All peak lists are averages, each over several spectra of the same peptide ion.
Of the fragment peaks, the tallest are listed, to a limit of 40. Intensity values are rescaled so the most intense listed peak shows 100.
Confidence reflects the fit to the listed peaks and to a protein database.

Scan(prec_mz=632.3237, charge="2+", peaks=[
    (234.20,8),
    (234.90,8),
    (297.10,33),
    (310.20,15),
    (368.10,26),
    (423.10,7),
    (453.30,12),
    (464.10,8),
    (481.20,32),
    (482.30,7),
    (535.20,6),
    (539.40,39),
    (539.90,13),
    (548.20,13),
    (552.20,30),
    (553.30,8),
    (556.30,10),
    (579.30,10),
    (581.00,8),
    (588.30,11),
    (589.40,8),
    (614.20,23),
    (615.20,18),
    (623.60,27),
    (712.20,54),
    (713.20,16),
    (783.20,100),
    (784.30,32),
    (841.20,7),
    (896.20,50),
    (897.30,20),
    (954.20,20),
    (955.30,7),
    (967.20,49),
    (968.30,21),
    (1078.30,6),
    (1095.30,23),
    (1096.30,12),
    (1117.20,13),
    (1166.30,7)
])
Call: PAQALAC[Carbamidomethyl]ELYK
Match probability: 0.99
Modified residues: carbamidomethylation on C7
Molecular formula: C56H90N14O17S
Bond coverage: 9 of 10
Organism: Escherichia coli
Annotated peaks: 297.10 is b3+, 310.20 is y2+, 368.10 is b4+, 423.10 is y3+, 464.10 is b5-NH3+, 481.20 is b5+, 482.30 is b5+ iso1, 539.40 is y9-H2O++, 548.20 is y9++, 552.20 is y4+ or b6+, 712.20 is y5+, 713.20 is y5+ iso1, 783.20 is y6+, 784.30 is y6+ iso1, 841.20 is b8+, 896.20 is y7+, 897.30 is y7+ iso1, 954.20 is b9+, 955.30 is b9+ iso1, 967.20 is y8+, 968.30 is y8+ iso1, 1078.30 is y9-NH3+, 1095.30 is y9+, 1096.30 is y9+ iso1, 1117.20 is b10+, 1166.30 is y10+

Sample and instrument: The sample comes from Escherichia coli. Ion dissociation was performed by CID. MS2 resolution: low (0.5 m/z tolerance).